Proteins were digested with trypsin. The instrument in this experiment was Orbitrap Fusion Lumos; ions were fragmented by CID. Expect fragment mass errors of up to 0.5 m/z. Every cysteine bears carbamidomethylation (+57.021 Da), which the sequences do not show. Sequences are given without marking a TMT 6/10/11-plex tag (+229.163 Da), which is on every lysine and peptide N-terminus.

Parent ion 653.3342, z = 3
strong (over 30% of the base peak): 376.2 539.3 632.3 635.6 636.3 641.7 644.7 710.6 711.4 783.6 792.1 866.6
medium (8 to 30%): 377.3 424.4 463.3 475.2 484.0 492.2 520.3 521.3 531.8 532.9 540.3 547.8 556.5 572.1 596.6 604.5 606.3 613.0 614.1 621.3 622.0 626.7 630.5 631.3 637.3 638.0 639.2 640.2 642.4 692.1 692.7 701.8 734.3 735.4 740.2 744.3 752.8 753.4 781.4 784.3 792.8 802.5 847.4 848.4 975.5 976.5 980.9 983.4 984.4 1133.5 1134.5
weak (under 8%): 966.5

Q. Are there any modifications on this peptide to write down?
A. Modifications to report: none.

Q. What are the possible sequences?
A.
- NMMQIQSDNQYK - 99%

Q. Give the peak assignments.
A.
  376.2 y1 +K
  539.3 y2 +Y
  781.4 y4 +NQ
  983.4 y6 +SD
  492.2 y6 2+
  556.5 y7 2+ +Q
  613.0 y8 2+ +I
  475.2 b2 +NM
  606.3 b3 +M
  734.3 b4 +Q
  847.4 b5 +I
  975.5 b6 +Q
  531.8 b7 2+ +S
  710.6 b10 2+ +DNQ
  792.1 b11 2+ +Y
  966.5 y6-NH3
  377.3 y1 M+1
  540.3 y2 M+1
  848.4 b5 M+1

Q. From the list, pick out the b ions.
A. b2, b3, b4, b5, b6, b7, b10 and b11.

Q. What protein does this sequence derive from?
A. Nebulin (Neb, A0A571BF58), residues 1909 to 1920.

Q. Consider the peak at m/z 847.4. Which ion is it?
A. m/z 847.4 = b5; the first 5 residues (NMMQI), charge 1+.

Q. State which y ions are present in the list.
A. y1, y2, y4, y6, y7 and y8.